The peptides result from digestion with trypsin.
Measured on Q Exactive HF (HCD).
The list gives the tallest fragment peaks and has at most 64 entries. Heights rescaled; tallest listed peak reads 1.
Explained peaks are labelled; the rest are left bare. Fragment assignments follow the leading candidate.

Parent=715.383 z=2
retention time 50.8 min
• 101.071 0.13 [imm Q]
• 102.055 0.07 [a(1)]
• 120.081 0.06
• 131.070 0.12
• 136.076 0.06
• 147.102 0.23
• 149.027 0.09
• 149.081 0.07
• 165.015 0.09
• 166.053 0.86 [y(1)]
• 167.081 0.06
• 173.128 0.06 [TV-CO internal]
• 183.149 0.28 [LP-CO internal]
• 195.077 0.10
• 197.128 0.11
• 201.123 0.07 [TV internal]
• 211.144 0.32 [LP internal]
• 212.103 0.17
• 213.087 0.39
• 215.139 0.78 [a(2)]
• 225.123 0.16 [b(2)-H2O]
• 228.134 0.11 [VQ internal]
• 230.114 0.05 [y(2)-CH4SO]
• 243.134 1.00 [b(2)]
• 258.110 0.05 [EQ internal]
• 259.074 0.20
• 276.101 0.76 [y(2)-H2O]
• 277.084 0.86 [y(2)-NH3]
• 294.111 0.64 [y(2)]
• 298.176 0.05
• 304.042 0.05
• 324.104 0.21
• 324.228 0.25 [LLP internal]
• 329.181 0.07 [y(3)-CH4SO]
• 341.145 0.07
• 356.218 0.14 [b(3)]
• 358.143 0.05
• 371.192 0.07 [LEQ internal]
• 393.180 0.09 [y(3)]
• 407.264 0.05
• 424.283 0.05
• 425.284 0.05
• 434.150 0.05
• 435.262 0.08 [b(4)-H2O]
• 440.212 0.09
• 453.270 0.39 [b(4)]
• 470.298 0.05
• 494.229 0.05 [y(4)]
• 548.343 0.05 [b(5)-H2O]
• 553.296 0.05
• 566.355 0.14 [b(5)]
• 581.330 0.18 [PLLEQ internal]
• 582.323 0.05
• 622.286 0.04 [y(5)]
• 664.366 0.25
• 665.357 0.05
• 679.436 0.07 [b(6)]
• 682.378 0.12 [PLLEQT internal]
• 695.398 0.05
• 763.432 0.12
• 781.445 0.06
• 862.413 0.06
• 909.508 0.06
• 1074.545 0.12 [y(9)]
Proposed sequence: ELLPLLEQTVQM[Oxidation] [99%]
Modified residues: oxidation on M12
Chemical formula: C63H108N14O21S
Bonds covered: 10 of 11
Neutral mass: 1428.751 Da
Termini: one end was not made by the enzyme